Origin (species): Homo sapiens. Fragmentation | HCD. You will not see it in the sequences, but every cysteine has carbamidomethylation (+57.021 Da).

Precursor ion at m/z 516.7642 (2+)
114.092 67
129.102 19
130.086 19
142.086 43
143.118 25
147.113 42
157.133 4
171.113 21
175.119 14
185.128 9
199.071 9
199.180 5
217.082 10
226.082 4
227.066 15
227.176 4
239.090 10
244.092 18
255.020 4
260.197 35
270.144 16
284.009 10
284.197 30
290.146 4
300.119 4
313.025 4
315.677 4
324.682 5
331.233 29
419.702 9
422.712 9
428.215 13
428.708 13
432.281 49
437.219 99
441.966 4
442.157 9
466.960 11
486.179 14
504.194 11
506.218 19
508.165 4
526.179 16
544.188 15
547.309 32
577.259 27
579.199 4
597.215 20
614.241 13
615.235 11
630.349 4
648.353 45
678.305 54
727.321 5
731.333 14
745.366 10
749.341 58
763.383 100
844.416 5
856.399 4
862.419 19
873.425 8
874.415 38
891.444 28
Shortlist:
1) (ac)-VQDTDTALK | 99%
Modified residues: acetylation on the N-terminus
Formula: C43H73N11O18
Residues whose order the peaks leave open: none
Fragment ions: 147.113 y1; 260.197 y2; 331.233 y3; 432.281 y4; 547.309 y5; 648.353 y6; 324.682 y6 2+; 763.383 y7; 891.444 y8; 142.086 b1; 270.144 b2; 129.102 y1-H2O; 130.086 y1-NH3; 630.349 y6-H2O; 315.677 y6-H2O 2+; 745.366 y7-H2O; 873.425 y8-H2O; 874.415 y8-NH3; 437.219 y8-H2O 2+; 114.092 a1; 157.133 internal-AL-CO; 185.128 internal-AL; 199.071 internal-DT-H2O; 217.082 internal-DT; 244.092 internal-QD